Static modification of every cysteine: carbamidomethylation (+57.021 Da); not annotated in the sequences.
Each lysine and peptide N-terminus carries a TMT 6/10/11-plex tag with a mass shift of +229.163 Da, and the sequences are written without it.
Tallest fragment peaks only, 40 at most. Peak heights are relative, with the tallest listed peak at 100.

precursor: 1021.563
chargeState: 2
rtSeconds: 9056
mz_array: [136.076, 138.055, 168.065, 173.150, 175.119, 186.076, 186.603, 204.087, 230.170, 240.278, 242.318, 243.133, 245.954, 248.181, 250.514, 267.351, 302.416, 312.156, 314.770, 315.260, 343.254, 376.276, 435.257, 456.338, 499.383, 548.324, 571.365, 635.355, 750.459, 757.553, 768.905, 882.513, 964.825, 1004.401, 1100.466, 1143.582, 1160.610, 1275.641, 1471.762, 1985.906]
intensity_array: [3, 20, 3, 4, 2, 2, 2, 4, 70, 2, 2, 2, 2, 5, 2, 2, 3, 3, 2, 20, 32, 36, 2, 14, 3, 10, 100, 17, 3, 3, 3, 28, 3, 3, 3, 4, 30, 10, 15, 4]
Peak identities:
intact tag: 230.170
internal-DPV: 312.156
a1: 315.260
b1: 343.254
y1: 376.276
b2: 456.338
y3: 548.324
b3: 571.365
y4: 635.355
b6: 882.513
y9-NH3: 1143.582
y9: 1160.610
y10: 1275.641
y12: 1471.762
Rank 1: ILDPVDPTNNVSGDK
Match probability: 99%
Mods: only the fixed ones; Chemical formula: C83[13C]8H150N20[15N]2O30; Calculated monoisotopic mass: 2041.1097 Da; Intensity explained: 81%; Backbone bonds with an ion: 8 of 14; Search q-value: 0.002; From protein: 2'-5'-oligoadenylate synthase 2 (OAS2, P29728); Observed mass: 2041.111 Da; Peptide ends: one end was not made by the enzyme

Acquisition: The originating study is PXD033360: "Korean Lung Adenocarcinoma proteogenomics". Species of origin: Homo sapiens. Conditions of this sample: material: lung tissue; clinical group: never-smoker lung adenocarcinoma without EGFR or ALK alteration; extract: tryptic peptides, high-pH reversed-phase fraction, global proteome; fraction: 13. Proteolysis: trypsin. Peptides were fragmented with HCD and the spectra were recorded on Q Exactive.